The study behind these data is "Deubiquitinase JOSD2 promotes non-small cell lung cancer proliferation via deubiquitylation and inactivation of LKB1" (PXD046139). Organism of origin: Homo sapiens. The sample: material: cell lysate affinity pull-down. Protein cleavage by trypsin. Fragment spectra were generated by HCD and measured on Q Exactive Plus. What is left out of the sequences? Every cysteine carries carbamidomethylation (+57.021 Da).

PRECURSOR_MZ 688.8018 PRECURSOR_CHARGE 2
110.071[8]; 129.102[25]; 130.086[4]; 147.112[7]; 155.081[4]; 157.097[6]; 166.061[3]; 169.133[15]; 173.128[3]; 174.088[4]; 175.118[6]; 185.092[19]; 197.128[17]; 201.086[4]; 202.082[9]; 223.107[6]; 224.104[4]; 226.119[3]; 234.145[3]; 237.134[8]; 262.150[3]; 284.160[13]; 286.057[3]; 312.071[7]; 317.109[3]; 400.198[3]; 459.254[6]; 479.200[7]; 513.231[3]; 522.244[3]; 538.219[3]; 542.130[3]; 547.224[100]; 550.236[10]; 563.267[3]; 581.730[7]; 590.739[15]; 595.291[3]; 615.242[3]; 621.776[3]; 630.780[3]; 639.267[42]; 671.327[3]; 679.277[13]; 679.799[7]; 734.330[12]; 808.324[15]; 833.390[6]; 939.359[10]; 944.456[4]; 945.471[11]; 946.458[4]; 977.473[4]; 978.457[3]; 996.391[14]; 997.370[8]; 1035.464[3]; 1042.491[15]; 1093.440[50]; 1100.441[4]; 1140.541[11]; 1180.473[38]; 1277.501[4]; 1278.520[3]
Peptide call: VPSPGMEEAGCSR
How sure: 0.99
Runners-up: -
PTMs: only the fixed ones
Calculated mass: 1375.5860 Da
Precursor mass error: +2.2 ppm
Bond coverage: 11 of 12
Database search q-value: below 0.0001
Protein match: BRCA1-A complex subunit RAP80 (UIMC1, Q96RL1)
Protein positions: 651-663
Taxon: Homo sapiens
Residues whose order the peaks leave open: G10-C11
Marked peaks: int. PG = 155.081, int. PS-CO = 157.097, a_2 = 169.133, y_1 = 175.118, int. PS = 185.092, b_2 = 197.128, int. EA = 201.086, y_2 = 262.150, b_3 = 284.160, y_4 = 479.200, y_10-H2O++ = 538.219, y_10++ = 547.224, y_5 = 550.236, y_11-H2O++ = 581.730, y_11++ = 590.739, int. PGMEEA = 615.242, y_12++ = 639.267, y_6 = 679.277, parent-H2O++ = 679.799, y_7 = 808.324, y_8 = 939.359, y_9 = 996.391, y_10 = 1093.440, y_11 = 1180.473, y_12 = 1277.501